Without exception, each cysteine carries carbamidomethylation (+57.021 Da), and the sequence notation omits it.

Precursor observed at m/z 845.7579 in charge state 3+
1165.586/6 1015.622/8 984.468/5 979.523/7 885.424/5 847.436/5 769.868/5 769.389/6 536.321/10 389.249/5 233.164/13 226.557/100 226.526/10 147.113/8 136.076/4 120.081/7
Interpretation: FISVSSLYTPTSSGESDQIFITR
Confidence: tentative
Precursor neutral mass: 2534.252 Da
Peaks accounted for:
1165.586/6[y10] 1015.622/8[none] 984.468/5[none] 979.523/7[y8] 885.424/5[none] 847.436/5[none] 769.868/5[none] 769.389/6[none] 536.321/10[y4] 389.249/5[y3] 233.164/13[a2] 226.557/100[none] 226.526/10[none] 147.113/8[none] 136.076/4[Y immonium] 120.081/7[F immonium]

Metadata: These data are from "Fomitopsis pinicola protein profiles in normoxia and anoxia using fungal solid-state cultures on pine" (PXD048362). The sample was obtained from Fomitopsis pinicola. The protein sample was treated with trypsin for digestion. The experiment used Orbitrap Exploris 480 as its mass spectrometer.